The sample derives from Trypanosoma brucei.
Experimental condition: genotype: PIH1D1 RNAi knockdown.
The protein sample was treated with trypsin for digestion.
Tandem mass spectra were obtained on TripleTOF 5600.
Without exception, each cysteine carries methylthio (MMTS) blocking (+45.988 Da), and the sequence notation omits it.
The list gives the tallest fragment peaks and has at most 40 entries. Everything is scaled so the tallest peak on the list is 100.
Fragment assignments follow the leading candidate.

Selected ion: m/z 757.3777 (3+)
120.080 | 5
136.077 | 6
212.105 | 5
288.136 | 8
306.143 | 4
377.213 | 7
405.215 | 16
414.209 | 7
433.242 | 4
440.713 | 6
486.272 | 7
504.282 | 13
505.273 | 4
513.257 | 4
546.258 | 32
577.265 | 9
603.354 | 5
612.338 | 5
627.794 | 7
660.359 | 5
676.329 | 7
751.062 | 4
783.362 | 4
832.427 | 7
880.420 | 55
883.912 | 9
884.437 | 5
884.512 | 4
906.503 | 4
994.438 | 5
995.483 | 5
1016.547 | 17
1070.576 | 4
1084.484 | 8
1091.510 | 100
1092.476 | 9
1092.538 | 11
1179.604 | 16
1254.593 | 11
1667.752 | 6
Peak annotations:
783.362: y6
880.420: y7
440.713: y7^2
994.438: y8
1091.510: y9
546.258: y9^2
1254.593: y10
627.794: y10^2
1667.752: y15
883.912: y16^2
306.143: b3
405.215: b4
504.282: b5
603.354: b6
660.359: b7
832.427: b9
1016.547: b11
1179.604: b12
288.136: b3-H2O
486.272: b5-H2O
377.213: a4
212.105: internal-PN
433.242: internal-SFVV
120.080: Imm-F
136.077: Imm-Y
Candidate: ASFVVVGGDLAYPNPTNETYR [0.99]
PTMs: none | Chemical formula: C102H152N26O33 | Calculated monoisotopic mass: 2269.1015 Da | Precursor error: +4.3 ppm | Intensity explained: 80% | Backbone bonds with an ion: 11 of 20 | Neutral mass: 2269.111 Da | Residues whose order the peaks leave open: A1-F3, G8-D9, L10-A11, T16-R21